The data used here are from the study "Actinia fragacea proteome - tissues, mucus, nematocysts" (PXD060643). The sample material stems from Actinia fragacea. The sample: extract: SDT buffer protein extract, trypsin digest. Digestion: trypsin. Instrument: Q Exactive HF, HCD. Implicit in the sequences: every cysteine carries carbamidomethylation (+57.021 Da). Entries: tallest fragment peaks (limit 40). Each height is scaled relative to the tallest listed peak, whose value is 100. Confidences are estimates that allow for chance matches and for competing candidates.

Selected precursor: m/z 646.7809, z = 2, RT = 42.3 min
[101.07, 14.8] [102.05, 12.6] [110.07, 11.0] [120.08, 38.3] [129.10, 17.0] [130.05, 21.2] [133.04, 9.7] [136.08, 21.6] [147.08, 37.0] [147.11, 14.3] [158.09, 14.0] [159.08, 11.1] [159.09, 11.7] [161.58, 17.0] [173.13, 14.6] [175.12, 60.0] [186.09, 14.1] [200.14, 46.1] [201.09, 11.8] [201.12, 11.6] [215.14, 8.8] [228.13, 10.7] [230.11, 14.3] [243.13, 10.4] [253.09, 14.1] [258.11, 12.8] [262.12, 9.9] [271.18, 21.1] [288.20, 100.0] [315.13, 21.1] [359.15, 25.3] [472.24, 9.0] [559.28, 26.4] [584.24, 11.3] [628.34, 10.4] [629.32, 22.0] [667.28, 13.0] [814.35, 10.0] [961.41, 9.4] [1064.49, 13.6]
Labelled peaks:
- y1 +Q, 147.08
- b2 +DH, 253.09
- b5 +SML, 584.24
- b8 +TFE, 961.41
- y1-17, 130.05
- y2-17, 258.11
- y3-17, 315.13
- b6-18, 667.28
- b7-18, 814.35
- imm(Q), 101.07
- imm(E), 102.05
- imm(H), 110.07
- imm(F), 120.08
Leading candidate: DHSMLTFEGQQ, probable
PTMs: none | Formula: C54H81N15O20S | Mass error: -2.4 ppm | Intensity explained: 29% | Bond coverage: 4 of 10 | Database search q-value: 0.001 | Precursor neutral mass: 1291.547 Da | Specificity: one end was not made by the enzyme | Order not shown by the fragments: D1-H2, S3-L5, T6-E8, G9-Q10